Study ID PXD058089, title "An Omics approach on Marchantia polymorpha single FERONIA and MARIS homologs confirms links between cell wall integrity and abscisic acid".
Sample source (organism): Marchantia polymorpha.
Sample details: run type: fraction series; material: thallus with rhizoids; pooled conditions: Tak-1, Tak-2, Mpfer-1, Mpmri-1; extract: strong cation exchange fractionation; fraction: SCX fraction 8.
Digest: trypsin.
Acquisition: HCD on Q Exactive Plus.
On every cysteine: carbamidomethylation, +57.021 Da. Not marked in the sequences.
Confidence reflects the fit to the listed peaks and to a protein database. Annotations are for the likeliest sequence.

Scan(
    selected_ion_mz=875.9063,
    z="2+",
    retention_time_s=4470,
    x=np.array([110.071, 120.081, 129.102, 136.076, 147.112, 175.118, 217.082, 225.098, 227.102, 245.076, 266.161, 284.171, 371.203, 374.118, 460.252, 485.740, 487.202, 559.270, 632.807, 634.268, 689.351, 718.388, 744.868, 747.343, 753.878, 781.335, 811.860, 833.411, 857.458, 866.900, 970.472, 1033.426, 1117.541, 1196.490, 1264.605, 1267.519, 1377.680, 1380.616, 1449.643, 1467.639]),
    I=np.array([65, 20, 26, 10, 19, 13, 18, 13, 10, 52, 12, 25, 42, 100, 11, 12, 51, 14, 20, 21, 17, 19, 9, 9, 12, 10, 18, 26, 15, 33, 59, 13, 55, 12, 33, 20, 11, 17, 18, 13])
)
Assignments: y1 +K = 147.112; y2 +H = 284.171; y3 +S = 371.203; y6 +YAI = 718.388; y7 +D = 833.411; y8 +H = 970.472; y8^2 = 485.740; y9 +F = 1117.541; y9^2 = 559.270; y10 +F = 1264.605; y10^2 = 632.807; y11 +L = 1377.680; y11^2 = 689.351; y12^2 +E = 753.878; b2 +DE = 245.076; b3 +E = 374.118; b4 +L = 487.202; b5 +F = 634.268; b6 +F = 781.335; b8 +HD = 1033.426; b9 +Y = 1196.490; b10 +A = 1267.519; b11 +I = 1380.616; b12 +S = 1467.639; y1-H2O = 129.102; y2-H2O = 266.161; y12-H2O^2 = 744.868; b12-H2O = 1449.643; a2 = 217.082; precursor-H2O^2 = 866.900; internal SH = 225.098; Imm-H = 110.071; Imm-F = 120.081; Imm-Y = 136.076
Hits:
1) DEELFFHDYAISHK (0.99)
Modifications: none | Calculated monoisotopic mass: 1749.7999 Da | Precursor mass error: -1.0 ppm | Share of listed intensity explained: 92% | Bond coverage: 12 of 13 | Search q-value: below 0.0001 | Taxon: Marchantia polymorpha | Precursor neutral mass: 1749.798 Da | Residues the ladder does not order: D1-E2